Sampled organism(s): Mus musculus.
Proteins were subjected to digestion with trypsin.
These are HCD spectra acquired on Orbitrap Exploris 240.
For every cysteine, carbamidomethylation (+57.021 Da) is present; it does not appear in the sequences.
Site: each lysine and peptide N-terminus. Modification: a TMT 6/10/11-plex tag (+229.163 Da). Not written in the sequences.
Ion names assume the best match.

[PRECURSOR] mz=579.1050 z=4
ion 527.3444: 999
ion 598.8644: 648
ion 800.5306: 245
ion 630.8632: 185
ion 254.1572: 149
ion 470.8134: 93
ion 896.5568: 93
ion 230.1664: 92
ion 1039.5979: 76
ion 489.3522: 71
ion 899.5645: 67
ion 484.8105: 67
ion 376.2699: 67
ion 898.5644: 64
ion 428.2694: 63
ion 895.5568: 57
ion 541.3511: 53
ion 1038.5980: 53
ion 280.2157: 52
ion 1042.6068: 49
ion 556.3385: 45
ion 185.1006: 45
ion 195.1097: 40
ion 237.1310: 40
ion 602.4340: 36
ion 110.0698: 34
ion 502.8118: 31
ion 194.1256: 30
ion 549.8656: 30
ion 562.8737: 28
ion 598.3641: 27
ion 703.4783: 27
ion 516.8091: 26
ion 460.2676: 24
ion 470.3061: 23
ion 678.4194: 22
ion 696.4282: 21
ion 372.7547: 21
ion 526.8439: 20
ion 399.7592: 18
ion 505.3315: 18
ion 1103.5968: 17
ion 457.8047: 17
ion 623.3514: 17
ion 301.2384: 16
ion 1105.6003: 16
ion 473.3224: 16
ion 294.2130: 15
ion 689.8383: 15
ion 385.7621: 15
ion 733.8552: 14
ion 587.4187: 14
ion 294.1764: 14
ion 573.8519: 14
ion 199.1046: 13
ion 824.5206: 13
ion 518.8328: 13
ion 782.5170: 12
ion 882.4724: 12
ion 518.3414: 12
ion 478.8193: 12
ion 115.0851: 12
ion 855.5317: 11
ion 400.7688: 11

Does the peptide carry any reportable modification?
Yes. What should be reported: oxidation on M2.

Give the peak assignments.
- int(PT), 199.10
- tag ion, 230.17
- int(PR), 254.16
- b1^2, 294.21
- y1, 376.27
- y5^2, 400.77
- b4^2, 460.27
- y6-17^2, 470.31
- y6^2, 478.82
- y2, 489.35
- b5^2, 516.81
- y7-18^2, 518.34
- y7-17^2, 518.83
- y7^2, 527.34
- b1, 587.42
- y3, 602.43
- b7^2, 630.86
- int(PRPTII), 678.42
- y4, 703.48
- y5-18, 782.52
- y5, 800.53
- b4-64, 855.53

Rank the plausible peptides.
KM(ox)QGILDPRPTIIK (prob. 99%)

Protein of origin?
Gephyrin (Gphn, Q8BUV3), residues 678 to 691.

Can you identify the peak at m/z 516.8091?
The peak at m/z 516.8091 is b5^2: the first 5 residues (KMQGI), charge 2+.

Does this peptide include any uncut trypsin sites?
Missed sites: 1, after K1.